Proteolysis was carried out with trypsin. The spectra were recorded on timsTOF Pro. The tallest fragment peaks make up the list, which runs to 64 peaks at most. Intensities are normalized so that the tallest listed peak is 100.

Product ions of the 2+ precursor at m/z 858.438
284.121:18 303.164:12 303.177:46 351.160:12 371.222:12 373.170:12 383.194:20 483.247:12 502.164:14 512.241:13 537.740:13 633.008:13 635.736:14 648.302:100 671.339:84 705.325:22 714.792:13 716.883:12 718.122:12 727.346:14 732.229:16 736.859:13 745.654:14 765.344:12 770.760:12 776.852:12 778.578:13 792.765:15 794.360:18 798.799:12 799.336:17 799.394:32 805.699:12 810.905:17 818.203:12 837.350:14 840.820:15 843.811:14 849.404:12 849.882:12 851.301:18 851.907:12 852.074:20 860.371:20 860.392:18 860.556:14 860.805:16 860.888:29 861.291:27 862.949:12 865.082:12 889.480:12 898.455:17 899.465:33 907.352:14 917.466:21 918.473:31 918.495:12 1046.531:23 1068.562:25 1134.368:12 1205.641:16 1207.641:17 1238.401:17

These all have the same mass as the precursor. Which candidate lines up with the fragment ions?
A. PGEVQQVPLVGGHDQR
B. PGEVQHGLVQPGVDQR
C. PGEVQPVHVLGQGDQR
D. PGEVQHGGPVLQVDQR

(B)

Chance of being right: 99%
Marked peaks: b3 = 284.121 | y2 = 303.177 | b4 = 383.194 | b6 = 648.302 | y6 = 671.339 | b7 = 705.325 | y13 2+ = 716.883 | y7 = 799.394 | a9 = 889.480 | y8 = 898.455 | b9-H2O = 899.465 | b9 = 917.466 | y10 = 1068.562 | y11 = 1205.641